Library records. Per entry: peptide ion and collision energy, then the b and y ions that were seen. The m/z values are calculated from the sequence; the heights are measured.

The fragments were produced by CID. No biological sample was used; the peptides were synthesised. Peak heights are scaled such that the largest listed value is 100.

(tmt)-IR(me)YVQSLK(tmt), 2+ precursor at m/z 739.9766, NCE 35
- 343.254 | 36 (b1)
- 376.276 | 100 (y1)
- 452.284 | 4 (b5²⁺)
- 483.795 | 5 (y6²⁺)
- 489.360 | 27 (y2)
- 495.800 | 23 (b6²⁺)
- 513.371 | 24 (b2)
- 552.342 | 14 (b7²⁺)
- 568.853 | 14 (y7²⁺)
- 576.392 | 37 (y3)
- 676.434 | 24 (b3)
- 704.450 | 98 (y4)
- 775.503 | 15 (b4)
- 803.519 | 33 (y5)
- 903.561 | 23 (b5)
- 966.582 | 97 (y6)
- 990.593 | 23 (b6)
- 1103.677 | 65 (b7)
- 1136.699 | 5 (y7)

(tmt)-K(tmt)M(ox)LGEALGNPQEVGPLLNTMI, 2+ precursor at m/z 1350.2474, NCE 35
- 587.428 | 15 (b1)
- 591.317 | 4 (y5)
- 704.401 | 4 (y6)
- 801.454 | 9 (y7)
- 807.458 | 13 (b11²⁺)
- 847.548 | 11 (b3)
- 858.475 | 26 (y8)
- 871.979 | 32 (b12²⁺)
- 904.569 | 2 (b4)
- 921.513 | 36 (b13²⁺)
- 950.024 | 38 (b14²⁺)
- 957.544 | 17 (y9)
- 998.551 | 8 (b15²⁺)
- 1033.612 | 23 (b5)
- 1055.093 | 43 (b16²⁺)
- 1086.586 | 4 (y10)
- 1104.649 | 13 (b6)
- 1111.635 | 25 (b17²⁺)
- 1168.656 | 21 (b18²⁺)
- 1214.645 | 2 (y11)
- 1217.733 | 42 (b7)
- 1219.180 | 45 (b19²⁺)
- 1274.754 | 23 (b8)
- 1284.700 | 21 (b20²⁺)
- 1311.698 | 55 (y12)
- 1388.797 | 77 (b9)
- 1425.741 | 4 (y13)
- 1482.762 | 4 (y14)
- 1485.850 | 4 (b10)
- 1613.909 | 13 (b11)
- 1666.883 | 2 (y16)
- 1742.951 | 26 (b12)
- 1842.020 | 100 (b13)
- 1852.947 | 2 (y18)
- 1899.041 | 26 (b14)

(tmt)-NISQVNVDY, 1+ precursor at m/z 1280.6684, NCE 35
- 457.297 | 10 (b2)
- 544.329 | 8 (b3)
- 672.388 | 29 (b4)
- 771.456 | 39 (b5)
- 885.499 | 46 (b6)
- 984.568 | 58 (b7)
- 1099.594 | 100 (b8)

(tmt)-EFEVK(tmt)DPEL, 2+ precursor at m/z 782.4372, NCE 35
- 358.197 | 1 (y3)
- 359.213 | 3 (b1)
- 473.224 | 1 (y4)
- 506.281 | 1 (b2)
- 546.329 | 4 (b5²⁺)
- 603.334 | 100 (y8²⁺)
- 635.324 | 5 (b3)
- 652.369 | 2 (b7²⁺)
- 716.890 | 14 (b8²⁺)
- 734.392 | 3 (b4)
- 830.482 | 2 (y5)
- 929.551 | 3 (y6)
- 1205.661 | 3 (y8)
- 1206.677 | 4 (b6)

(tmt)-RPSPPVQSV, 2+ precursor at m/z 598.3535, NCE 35
- 205.118 | 3 (y2)
- 333.177 | 2 (y3)
- 334.208 | 2 (b4²⁺)
- 382.734 | 14 (b5²⁺)
- 386.271 | 12 (b1)
- 432.245 | 17 (y4)
- 496.298 | 100 (b7²⁺)
- 529.298 | 2 (y5)
- 539.814 | 26 (b8²⁺)
- 570.356 | 5 (b3)
- 626.351 | 26 (y6)
- 810.436 | 5 (y8)
- 863.530 | 22 (b6)
- 991.589 | 10 (b7)

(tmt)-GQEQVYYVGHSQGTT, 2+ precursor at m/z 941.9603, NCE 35
- 287.192 | 1 (b1)
- 344.156 | 1 (y7²⁺)
- 406.193 | 2 (y4)
- 415.250 | 5 (b2)
- 475.222 | 6 (y9²⁺)
- 493.225 | 8 (y5)
- 544.293 | 11 (b3)
- 606.288 | 2 (y11²⁺)
- 630.284 | 12 (y6)
- 670.318 | 7 (y12²⁺)
- 672.351 | 20 (b4)
- 687.306 | 37 (y7)
- 695.851 | 20 (b10²⁺)
- 739.367 | 52 (b11²⁺)
- 771.420 | 64 (b5)
- 786.374 | 24 (y8)
- 798.868 | 5 (y14²⁺)
- 803.397 | 43 (b12²⁺)
- 831.907 | 32 (b13²⁺)
- 882.431 | 94 (b14²⁺)
- 934.483 | 12 (b6)
- 949.437 | 5 (y9)
- 1097.547 | 62 (b7)
- 1112.501 | 13 (y10)
- 1196.615 | 100 (b8)
- 1211.569 | 4 (y11)
- 1253.636 | 48 (b9)
- 1339.628 | 1 (y12)
- 1390.695 | 20 (b10)
- 1468.670 | 2 (y13)
- 1477.727 | 6 (b11)

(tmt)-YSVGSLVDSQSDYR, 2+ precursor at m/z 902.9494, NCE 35
- 338.182 | 60 (y2)
- 393.234 | 10 (b1)
- 453.209 | 2 (y3)
- 480.266 | 14 (b2)
- 485.217 | 1 (y8²⁺)
- 540.241 | 2 (y4)
- 541.759 | 1 (y9²⁺)
- 579.334 | 13 (b3)
- 585.275 | 1 (y10²⁺)
- 613.786 | 2 (y11²⁺)
- 636.355 | 9 (b4)
- 663.320 | 4 (y12²⁺)
- 668.300 | 2 (y5)
- 706.836 | 2 (y13²⁺)
- 723.387 | 11 (b5)
- 755.332 | 100 (y6)
- 836.472 | 18 (b6)
- 935.540 | 14 (b7)
- 969.427 | 9 (y8)
- 1050.567 | 89 (b8)
- 1082.511 | 4 (y9)
- 1137.599 | 3 (b9)
- 1169.543 | 10 (y10)
- 1226.565 | 27 (y11)
- 1265.657 | 6 (b10)
- 1325.633 | 8 (y12)
- 1352.690 | 4 (b11)
- 1412.665 | 18 (y13)
- 1467.716 | 83 (b12)
- 1630.780 | 7 (b13)

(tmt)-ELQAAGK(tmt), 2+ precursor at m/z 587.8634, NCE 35
- 288.189 | 6 (y4²⁺)
- 352.219 | 1 (y5²⁺)
- 359.213 | 96 (b1)
- 376.276 | 74 (y1)
- 408.761 | 1 (y6²⁺)
- 433.297 | 60 (y2)
- 472.297 | 93 (b2)
- 504.334 | 86 (y3)
- 575.371 | 100 (y4)
- 600.355 | 81 (b3)
- 671.393 | 64 (b4)
- 703.430 | 62 (y5)
- 742.430 | 44 (b5)
- 799.451 | 22 (b6)
- 816.514 | 94 (y6)

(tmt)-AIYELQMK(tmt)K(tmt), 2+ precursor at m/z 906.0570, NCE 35
- 301.207 | 38 (b1)
- 376.276 | 49 (y1)
- 414.291 | 53 (b2)
- 496.820 | 8 (y4²⁺)
- 553.362 | 44 (y5²⁺)
- 577.355 | 38 (b3)
- 617.883 | 12 (y6²⁺)
- 699.415 | 30 (y7²⁺)
- 706.397 | 100 (b4)
- 718.423 | 36 (b8²⁺)
- 733.534 | 53 (y2)
- 755.957 | 49 (y8²⁺)
- 819.481 | 83 (b5)
- 864.574 | 54 (y3)
- 947.540 | 48 (b6)
- 992.633 | 63 (y4)
- 1078.580 | 25 (b7)
- 1105.717 | 78 (y5)
- 1234.759 | 41 (y6)
- 1397.823 | 81 (y7)
- 1435.838 | 43 (b8)
- 1510.907 | 25 (y8)

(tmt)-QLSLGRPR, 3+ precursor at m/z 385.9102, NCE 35
- 175.119 | 32 (y1)
- 214.640 | 6 (y3²⁺)
- 243.151 | 10 (y4²⁺)
- 272.172 | 50 (y2)
- 299.693 | 18 (y5²⁺)
- 343.209 | 22 (y6²⁺)
- 358.229 | 100 (b1)
- 399.751 | 34 (y7²⁺)
- 428.273 | 10 (y3)
- 442.779 | 40 (b6²⁺)
- 471.313 | 66 (b2)
- 485.294 | 32 (y4)
- 491.306 | 44 (b7²⁺)
- 558.345 | 76 (b3)
- 598.378 | 8 (y5)
- 671.429 | 6 (b4)
- 685.410 | 6 (y6)
- 728.450 | 6 (b5)
- 798.494 | 4 (y7)